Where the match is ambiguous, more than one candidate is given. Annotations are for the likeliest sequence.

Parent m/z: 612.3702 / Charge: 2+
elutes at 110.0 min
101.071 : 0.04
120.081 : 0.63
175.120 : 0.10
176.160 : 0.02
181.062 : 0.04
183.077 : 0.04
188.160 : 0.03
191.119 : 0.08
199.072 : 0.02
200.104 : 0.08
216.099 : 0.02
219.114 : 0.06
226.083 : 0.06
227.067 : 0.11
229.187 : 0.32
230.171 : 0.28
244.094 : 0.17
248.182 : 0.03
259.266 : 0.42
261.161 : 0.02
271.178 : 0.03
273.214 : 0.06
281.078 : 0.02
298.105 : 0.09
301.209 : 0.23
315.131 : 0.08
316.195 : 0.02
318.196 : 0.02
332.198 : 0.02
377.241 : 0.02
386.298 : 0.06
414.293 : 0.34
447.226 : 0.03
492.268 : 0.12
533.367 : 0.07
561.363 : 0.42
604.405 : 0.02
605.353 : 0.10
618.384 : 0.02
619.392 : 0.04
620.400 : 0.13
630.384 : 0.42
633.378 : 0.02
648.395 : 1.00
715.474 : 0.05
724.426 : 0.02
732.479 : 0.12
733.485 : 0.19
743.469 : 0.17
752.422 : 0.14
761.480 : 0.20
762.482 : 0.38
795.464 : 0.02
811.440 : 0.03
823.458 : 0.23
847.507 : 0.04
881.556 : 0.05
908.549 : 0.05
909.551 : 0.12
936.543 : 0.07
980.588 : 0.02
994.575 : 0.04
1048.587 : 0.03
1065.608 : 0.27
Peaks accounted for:
| m/z | ion |
|---|---|
| 120.081 | F immonium |
| 175.120 | y1 |
| 230.171 | intact tag |
| 271.178 | y2-NH3 |
| 377.241 | b1 |
| 492.268 | b2 |
| 605.353 | b3 |
| 619.392 | y5 |
| 724.426 | a4 |
| 732.479 | y6 |
| 752.422 | b4 |
| 795.464 | a5 |
| 823.458 | b5 |
| 847.507 | y7 |
| 908.549 | a6 |
| 936.543 | b6 |
Call: [+229.1629]-FDIFALIR, probability 0.99
Mods: a TMT 6/10/11-plex tag on the N-terminus
Precursor error: -1.5 ppm
Explained intensity: 24%
Protein match: Uncharacterized protein YheG (yheG, O07548)
Protein's organism: Bacillus subtilis

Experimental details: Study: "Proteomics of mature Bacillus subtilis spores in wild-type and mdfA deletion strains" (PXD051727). The sample under study is from Bacillus subtilis PY79. Conditions of this sample: strain: PY79; material: mature spores; extract: high pH reversed-phase peptide fraction; fraction: 8. Digestion of the proteins employed trypsin. Mass spectrometer: Orbitrap Fusion.